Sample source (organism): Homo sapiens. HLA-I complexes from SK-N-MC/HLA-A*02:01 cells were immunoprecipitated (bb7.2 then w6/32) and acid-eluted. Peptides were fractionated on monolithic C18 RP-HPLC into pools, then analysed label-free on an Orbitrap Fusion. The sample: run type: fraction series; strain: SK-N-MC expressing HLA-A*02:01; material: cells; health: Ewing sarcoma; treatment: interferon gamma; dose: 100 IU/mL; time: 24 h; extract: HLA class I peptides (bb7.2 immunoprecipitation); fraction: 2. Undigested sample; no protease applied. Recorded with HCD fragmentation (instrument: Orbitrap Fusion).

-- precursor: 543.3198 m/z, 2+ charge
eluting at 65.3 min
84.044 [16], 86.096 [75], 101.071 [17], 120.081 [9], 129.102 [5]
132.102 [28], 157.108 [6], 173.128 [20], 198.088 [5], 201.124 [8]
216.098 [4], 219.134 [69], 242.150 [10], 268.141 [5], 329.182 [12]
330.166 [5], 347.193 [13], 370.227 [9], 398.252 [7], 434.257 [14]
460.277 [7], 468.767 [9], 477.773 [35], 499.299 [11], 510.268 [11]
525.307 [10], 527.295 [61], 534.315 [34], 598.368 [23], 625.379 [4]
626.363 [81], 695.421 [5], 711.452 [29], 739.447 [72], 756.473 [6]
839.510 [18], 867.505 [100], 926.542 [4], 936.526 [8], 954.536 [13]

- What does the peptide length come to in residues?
  It has 9 residues.

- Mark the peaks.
  y(1) (132.102), y(2) (219.134), y(3) (347.193), y(4) (460.277), b(3) (398.252), b(4) (527.295), b(5) (626.363), b(6) (739.447), b(6)(2+) (370.227), b(7) (867.505), b(7)(2+) (434.257), b(8) (954.536), b(8)(2+) (477.773), y(2)-H2O (201.124), y(3)-H2O (329.182), y(3)-NH3 (330.166), b(2)-NH3 (268.141), b(4)-NH3 (510.268), b(8)-H2O (936.526), b(8)-H2O(2+) (468.767), a(4) (499.299), a(5) (598.368), a(6) (711.452), a(7) (839.510), a(8) (926.542), precursor-H2O(2+) (534.315), int(QS-H2O) (198.088), int(QS) (216.098), int(QL) (242.150), imm(E-H2O) (84.044), imm(L/I) (86.096), imm(Q) (101.071)

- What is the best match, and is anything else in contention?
  RQLEVLQSI
Probability: 99%

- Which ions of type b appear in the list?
  b3, b4, b5, b6, b7 and b8.

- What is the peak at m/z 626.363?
  The peak at m/z 626.363 belongs to b(5), i.e. the first 5 residues (RQLEV), charge 1+.